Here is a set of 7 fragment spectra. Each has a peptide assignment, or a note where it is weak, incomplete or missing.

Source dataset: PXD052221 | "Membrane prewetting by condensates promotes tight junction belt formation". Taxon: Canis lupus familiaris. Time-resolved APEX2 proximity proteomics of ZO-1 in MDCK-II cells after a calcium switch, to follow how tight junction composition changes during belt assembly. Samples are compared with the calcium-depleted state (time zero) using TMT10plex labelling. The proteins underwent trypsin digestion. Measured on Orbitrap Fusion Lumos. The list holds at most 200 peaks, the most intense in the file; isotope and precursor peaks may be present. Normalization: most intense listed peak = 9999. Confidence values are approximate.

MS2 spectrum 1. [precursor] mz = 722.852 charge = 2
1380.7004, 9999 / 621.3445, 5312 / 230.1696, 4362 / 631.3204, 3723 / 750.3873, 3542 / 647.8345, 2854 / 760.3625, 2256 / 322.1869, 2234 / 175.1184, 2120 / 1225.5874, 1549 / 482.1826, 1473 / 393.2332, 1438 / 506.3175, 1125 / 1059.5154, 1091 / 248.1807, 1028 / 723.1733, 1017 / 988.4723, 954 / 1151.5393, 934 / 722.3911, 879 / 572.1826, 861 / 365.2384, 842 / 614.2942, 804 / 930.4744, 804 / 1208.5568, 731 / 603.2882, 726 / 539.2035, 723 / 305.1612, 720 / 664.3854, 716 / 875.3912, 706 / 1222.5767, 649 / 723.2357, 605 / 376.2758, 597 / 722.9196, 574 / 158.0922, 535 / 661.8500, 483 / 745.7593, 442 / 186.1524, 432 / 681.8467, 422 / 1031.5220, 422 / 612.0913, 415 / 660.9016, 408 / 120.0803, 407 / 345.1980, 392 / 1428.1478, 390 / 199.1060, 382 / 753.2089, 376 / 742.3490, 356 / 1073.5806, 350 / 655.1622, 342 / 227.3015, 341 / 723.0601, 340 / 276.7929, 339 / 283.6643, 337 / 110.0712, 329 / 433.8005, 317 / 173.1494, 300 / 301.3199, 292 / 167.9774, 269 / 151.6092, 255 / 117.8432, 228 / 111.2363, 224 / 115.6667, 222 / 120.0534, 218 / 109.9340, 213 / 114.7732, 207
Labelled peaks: 175.1184 = y1 +R | 322.1869 = y2 +F | 393.2332 = b1 +[+229.1629]-Y | 506.3175 = b2 +L | 621.3445 = b3 +D | 750.3873 = b4 +E | 158.0922 = y1-NH3 | 305.1612 = y2-NH3 | 631.3204 = y5-CH4SO | 760.3625 = y6-CH4SO | 875.3912 = y7-CH4SO | 988.4723 = y8-CH4SO | 930.4744 = b6-CH4SO | 1059.5154 = b7-CH4SO | 365.2384 = a1 | 722.3911 = a4 | 120.0803 = imm(F) | 230.1696 = whole tag
ID: [+229.1629]-YLDEPM[+15.9949]EFR - 0.80
Precursor neutral mass: 1443.689 Da

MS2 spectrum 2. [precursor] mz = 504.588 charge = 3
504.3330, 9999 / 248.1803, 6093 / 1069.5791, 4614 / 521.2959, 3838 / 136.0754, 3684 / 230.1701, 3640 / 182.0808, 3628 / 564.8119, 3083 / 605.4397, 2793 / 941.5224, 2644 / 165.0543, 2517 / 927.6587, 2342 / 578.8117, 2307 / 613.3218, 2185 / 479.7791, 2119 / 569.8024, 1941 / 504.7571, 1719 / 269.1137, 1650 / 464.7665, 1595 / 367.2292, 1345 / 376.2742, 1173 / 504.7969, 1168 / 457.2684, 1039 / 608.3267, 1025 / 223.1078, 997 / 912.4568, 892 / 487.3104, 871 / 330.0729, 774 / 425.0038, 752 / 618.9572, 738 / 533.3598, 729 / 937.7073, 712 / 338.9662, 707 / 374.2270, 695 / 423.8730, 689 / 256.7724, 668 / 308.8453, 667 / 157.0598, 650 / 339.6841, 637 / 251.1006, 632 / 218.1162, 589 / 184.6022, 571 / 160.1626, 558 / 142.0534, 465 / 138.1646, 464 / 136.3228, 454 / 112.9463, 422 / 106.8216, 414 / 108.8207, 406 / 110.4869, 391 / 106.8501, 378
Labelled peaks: no assignments
ID: unassigned
Precursor neutral mass: 1510.742 Da

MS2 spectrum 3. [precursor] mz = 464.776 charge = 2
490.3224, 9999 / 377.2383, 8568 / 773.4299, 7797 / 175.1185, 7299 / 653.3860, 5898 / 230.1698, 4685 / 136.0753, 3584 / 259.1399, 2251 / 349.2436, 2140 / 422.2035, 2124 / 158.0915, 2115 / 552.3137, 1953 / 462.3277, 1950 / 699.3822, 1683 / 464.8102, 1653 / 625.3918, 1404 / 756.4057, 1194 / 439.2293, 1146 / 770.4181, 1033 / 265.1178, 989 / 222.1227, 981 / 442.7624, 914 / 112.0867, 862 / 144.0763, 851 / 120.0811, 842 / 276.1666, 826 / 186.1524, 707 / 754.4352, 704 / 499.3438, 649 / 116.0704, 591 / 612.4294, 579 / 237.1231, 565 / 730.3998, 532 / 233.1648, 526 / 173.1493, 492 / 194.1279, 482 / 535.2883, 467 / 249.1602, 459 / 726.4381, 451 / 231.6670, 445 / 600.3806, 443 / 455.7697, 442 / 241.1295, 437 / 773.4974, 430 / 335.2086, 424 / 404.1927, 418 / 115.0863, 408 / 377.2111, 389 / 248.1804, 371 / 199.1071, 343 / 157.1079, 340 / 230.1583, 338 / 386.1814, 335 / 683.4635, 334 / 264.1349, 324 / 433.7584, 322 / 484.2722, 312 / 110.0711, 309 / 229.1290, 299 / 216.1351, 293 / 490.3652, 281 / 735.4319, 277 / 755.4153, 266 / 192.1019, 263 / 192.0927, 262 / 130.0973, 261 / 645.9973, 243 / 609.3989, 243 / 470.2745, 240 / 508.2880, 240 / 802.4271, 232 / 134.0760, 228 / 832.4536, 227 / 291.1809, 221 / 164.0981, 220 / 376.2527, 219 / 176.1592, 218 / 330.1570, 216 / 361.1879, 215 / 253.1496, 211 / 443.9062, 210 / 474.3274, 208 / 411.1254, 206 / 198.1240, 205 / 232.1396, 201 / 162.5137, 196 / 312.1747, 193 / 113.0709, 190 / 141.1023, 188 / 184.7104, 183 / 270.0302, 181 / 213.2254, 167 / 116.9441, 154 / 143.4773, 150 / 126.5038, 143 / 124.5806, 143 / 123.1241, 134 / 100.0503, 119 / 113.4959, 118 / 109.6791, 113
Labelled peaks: no assignments
ID: no peptide assigned
Precursor neutral mass: 927.537 Da

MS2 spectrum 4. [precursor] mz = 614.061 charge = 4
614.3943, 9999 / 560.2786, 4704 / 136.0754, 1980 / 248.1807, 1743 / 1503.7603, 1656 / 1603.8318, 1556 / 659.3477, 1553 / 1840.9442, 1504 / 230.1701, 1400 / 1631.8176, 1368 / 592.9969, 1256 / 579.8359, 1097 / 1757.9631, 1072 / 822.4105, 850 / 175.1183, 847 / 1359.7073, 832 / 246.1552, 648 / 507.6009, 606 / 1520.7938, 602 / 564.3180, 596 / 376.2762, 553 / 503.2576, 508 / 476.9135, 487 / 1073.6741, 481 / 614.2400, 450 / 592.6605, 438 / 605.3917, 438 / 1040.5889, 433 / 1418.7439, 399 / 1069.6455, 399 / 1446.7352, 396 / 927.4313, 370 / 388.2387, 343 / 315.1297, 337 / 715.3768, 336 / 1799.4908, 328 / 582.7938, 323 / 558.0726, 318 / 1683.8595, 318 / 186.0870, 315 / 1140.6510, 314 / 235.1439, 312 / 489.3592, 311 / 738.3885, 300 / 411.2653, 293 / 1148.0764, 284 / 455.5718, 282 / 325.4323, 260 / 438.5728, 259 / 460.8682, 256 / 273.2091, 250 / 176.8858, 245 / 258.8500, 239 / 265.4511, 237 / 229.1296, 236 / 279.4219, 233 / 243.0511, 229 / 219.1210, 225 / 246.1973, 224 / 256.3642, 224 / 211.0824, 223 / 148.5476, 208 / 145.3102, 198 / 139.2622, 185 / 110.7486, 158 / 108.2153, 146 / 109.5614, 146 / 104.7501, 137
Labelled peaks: no assignments
ID: no peptide assigned
Precursor neutral mass: 2452.215 Da

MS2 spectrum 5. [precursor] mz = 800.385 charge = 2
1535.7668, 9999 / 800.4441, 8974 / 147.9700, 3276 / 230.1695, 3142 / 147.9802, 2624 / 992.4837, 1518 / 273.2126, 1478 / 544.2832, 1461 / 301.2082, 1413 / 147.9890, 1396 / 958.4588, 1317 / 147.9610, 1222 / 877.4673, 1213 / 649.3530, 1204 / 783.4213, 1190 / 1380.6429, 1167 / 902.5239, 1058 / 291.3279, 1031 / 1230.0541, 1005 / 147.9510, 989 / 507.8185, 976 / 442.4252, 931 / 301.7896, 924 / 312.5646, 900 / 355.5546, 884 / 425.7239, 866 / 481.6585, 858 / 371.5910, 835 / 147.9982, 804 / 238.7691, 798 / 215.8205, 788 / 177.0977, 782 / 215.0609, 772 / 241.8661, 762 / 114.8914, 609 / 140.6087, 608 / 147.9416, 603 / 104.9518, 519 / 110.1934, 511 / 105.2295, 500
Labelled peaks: 301.2082 = b1 +[+229.1629]-A | 649.3530 = b4 +YNA | 877.4673 = b6 +ID | 992.4837 = b7 +D | 544.2832 = y5-CH4SO | 958.4588 = y9-CH4SO | 273.2126 = a1 | 230.1695 = whole tag
ID: [+229.1629]-AYNAIDDAQSM[+15.9949]R - 0.65
Precursor neutral mass: 1598.755 Da

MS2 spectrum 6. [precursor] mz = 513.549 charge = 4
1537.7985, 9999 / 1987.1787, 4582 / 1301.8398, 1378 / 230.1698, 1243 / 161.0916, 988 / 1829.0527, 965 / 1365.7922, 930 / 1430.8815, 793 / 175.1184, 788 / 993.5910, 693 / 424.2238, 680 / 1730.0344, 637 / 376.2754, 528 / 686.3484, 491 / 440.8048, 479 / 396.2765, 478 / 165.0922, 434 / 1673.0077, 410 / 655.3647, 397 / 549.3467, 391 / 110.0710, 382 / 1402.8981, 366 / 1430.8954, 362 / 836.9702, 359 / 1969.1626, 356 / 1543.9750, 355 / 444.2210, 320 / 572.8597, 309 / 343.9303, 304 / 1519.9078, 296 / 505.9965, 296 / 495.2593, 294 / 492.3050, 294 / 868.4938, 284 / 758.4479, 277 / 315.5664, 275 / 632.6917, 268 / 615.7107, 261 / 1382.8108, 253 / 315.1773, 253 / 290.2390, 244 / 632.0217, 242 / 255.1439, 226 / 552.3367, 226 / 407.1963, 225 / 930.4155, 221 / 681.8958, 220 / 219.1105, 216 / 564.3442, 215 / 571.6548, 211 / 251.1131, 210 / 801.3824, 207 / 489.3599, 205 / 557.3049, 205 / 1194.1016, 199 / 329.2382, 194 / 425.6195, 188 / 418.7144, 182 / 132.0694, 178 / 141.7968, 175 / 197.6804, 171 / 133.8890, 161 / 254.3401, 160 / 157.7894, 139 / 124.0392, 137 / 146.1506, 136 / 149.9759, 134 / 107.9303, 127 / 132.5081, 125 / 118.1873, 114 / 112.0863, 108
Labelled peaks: 175.1184 = y1 +R | 315.5664 = b2+++ +[+229.1629]-K[+229.1629]K[+229.1629] | 396.2765 = b4+++ +LE | 1301.8398 = b5 +D | 1430.8815 = b6 +E | 1543.9750 = b7 +L | 1673.0077 = b8 +E | 1730.0344 = b9 +G | 315.1773 = y3-CH4SO | 444.2210 = y4-CH4SO | 557.3049 = y5-CH4SO | 686.3484 = y6-CH4SO | 930.4155 = y8-CH4SO | 112.0863 = imm(R-NH3) | 230.1698 = whole tag
ID: [+229.1629]-K[+229.1629]K[+229.1629]LEDELEGM[+15.9949]R - 0.55
Precursor neutral mass: 2050.167 Da

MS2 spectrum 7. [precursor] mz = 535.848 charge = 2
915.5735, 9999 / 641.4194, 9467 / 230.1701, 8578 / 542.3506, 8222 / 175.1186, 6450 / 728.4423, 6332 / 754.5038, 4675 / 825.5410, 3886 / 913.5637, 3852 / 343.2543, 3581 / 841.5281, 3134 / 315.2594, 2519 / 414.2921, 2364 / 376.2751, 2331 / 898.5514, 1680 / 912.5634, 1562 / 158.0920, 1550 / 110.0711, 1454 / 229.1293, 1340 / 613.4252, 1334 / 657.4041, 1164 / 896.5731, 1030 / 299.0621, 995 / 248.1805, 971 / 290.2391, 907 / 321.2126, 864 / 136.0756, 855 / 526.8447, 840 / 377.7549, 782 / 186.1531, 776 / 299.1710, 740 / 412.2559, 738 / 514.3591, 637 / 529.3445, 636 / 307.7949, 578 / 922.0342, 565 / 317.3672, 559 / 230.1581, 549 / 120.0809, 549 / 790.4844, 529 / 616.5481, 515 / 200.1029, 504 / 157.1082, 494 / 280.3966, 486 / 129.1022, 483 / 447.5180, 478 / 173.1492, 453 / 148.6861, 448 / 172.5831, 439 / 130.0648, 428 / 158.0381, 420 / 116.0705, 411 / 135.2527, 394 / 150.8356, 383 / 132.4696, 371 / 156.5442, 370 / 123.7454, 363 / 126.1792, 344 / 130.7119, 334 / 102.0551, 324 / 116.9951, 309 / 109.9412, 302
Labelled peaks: 175.1186 = y1 +R | 529.3445 = y5 | 657.4041 = y6 +Q | 728.4423 = y7 +A | 343.2543 = b1 +[+229.1629]-L | 414.2921 = b2 +A | 542.3506 = b3 +Q | 641.4194 = b4 +V | 754.5038 = b5 +L | 825.5410 = b6 +A | 896.5731 = b7 +A | 157.1082 = y1-H2O | 158.0920 = y1-NH3 | 229.1293 = y2-NH3 | 315.2594 = a1 | 514.3591 = a3 | 613.4252 = a4 | 526.8447 = precursor-H2O++ | 200.1029 = int(AQ) | 299.1710 = int(AQV) | 412.2559 = int(AQVL) | 230.1701 = whole tag
ID: [+229.1629]-LAQVLAAR - 0.95
PTMs: a TMT 6/10/11-plex tag on the N-terminus | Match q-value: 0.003 | Precursor neutral mass: 1069.681 Da | Residues whose order the peaks leave open: none